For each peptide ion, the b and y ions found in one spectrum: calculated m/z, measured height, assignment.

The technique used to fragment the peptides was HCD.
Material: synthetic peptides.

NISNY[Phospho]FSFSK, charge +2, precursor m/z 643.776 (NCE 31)
147.11	3	y(1)
228.13	20	b(2)
234.14	7	y(2)
315.17	3	b(3)
381.21	6	y(3)
468.25	13	y(4)
615.31	10	y(5)
858.34	9	y(6)
972.39	13	y(7)
1059.42	100	y(8)

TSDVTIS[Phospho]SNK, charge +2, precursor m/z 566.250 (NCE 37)
147.11	67	y(1)
189.09	83	b(2)
261.16	25	y(2)
304.11	100	b(3)
348.19	32	y(3)
403.18	13	b(4)
729.32	17	y(6)

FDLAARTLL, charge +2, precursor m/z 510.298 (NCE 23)
132.10	36	y(1)
245.19	6	y(2)
263.10	74	b(2)
376.19	39	b(3)
379.25	21	y(7)(2+)
388.21	6	b(7)(2+)
444.75	28	b(8)(2+)
447.22	8	b(4)
502.33	11	y(4)
573.37	72	y(5)
644.41	91	y(6)
674.36	8	b(6)
757.49	100	y(7)
775.41	22	b(7)
872.52	35	y(8)
888.49	32	b(8)

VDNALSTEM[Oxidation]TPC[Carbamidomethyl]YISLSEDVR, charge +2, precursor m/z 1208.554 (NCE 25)
175.12	9	y(1)
274.19	13	y(2)
329.15	5	b(3)
389.21	7	y(3)
400.18	19	b(4)
513.27	17	b(5)
518.26	7	y(4)
600.30	5	b(6)
605.29	41	y(5)
718.37	10	y(6)
805.41	63	y(7)
830.39	5	b(8)
918.49	16	y(8)
952.42	5	y(16)(2+)
977.42	7	b(9)
1008.97	9	y(17)(2+)
1044.48	2	y(18)(2+)
1078.47	19	b(10)
1081.55	9	y(9)
1101.51	5	y(19)(2+)
1241.58	2	y(10)
1338.64	100	y(11)
1439.68	28	y(12)
1498.62	2	b(13)
1586.72	20	y(13)
1611.70	10	b(14)
1698.73	2	b(15)
1715.76	14	y(14)
1816.81	13	y(15)
1903.84	28	y(16)

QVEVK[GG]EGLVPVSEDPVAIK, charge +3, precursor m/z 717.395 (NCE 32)
147.11	9	y(1)
228.13	9	b(2)
260.20	6	y(2)
331.23	7	y(3)
357.18	10	b(3)
456.25	5	b(4)
499.27	2	b(8)(2+)
527.36	62	y(5)
527.79	34	y(10)(2+)
642.38	15	y(6)
771.42	9	y(7)
827.43	3	b(6)
858.46	67	y(8)
957.53	22	y(9)
997.53	9	b(8)
1054.58	100	y(10)
1096.60	5	b(9)
1153.65	4	y(11)

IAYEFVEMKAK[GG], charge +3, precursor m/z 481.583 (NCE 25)
185.13	58	b(2)
261.16	14	y(1)
332.19	16	y(2)
348.19	11	b(3)
410.22	5	y(6)(2+)
460.29	18	y(3)
477.23	14	b(4)
483.76	12	y(7)(2+)
548.28	9	y(8)(2+)
591.33	52	y(4)
624.30	29	b(5)
629.81	21	y(9)(2+)
720.37	100	y(5)
723.37	9	b(6)
819.44	38	y(6)
966.51	52	y(7)
1095.55	7	y(8)

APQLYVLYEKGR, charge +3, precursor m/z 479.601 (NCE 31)
169.10	23	b(2)
175.12	6	y(1)
180.62	4	y(3)(2+)
232.14	17	y(2)
245.14	2	y(4)(2+)
297.16	8	b(3)
326.67	25	y(5)(2+)
360.24	42	y(3)
383.22	32	y(6)(2+)
410.24	8	b(4)
432.75	26	y(7)(2+)
489.28	62	y(4)
514.28	43	y(8)(2+)
570.82	57	y(9)(2+)
573.30	9	b(5)
603.33	2	b(10)(2+)
634.85	30	y(10)(2+)
652.34	100	y(5)
672.37	9	b(6)
683.38	19	y(11)(2+)
765.43	68	y(6)
785.46	4	b(7)
864.49	30	y(7)
1027.56	25	y(8)
1140.64	6	y(9)

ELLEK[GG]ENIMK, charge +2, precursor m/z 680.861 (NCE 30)
147.11	42	y(1)
243.13	100	b(2)
278.15	56	y(2)
356.22	13	b(3)
391.24	12	y(3)
438.73	9	y(6)(2+)
485.26	13	b(4)
485.75	2	b(7)(2+)
503.26	18	y(7)(2+)
505.28	32	y(4)
542.29	7	b(8)(2+)
559.80	89	y(8)(2+)
616.34	15	y(9)(2+)
634.32	61	y(5)
727.40	5	b(5)
856.44	3	b(6)
876.46	86	y(6)
970.48	5	b(7)
1005.50	98	y(7)
1083.57	7	b(8)
1118.59	72	y(8)
1214.61	3	b(9)
1231.67	1	y(9)

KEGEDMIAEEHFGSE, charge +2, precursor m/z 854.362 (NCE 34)
148.06	60	y(1)
235.09	76	y(2)
258.14	56	b(2)
315.17	12	b(3)
439.18	64	y(4)
444.21	32	b(4)
453.19	12	y(8)(2+)
559.24	52	b(5)
576.24	100	y(5)
635.27	48	b(11)(2+)
690.28	52	b(6)
705.28	20	y(6)
803.36	52	b(7)
834.33	8	y(7)

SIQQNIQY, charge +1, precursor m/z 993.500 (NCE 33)
182.08	3	y(1)
201.12	49	b(2)
310.14	31	y(2)
329.18	90	b(3)
423.22	5	y(3)
457.24	43	b(4)
571.28	100	b(5)
665.33	4	y(5)
684.37	78	b(6)
812.43	2	b(7)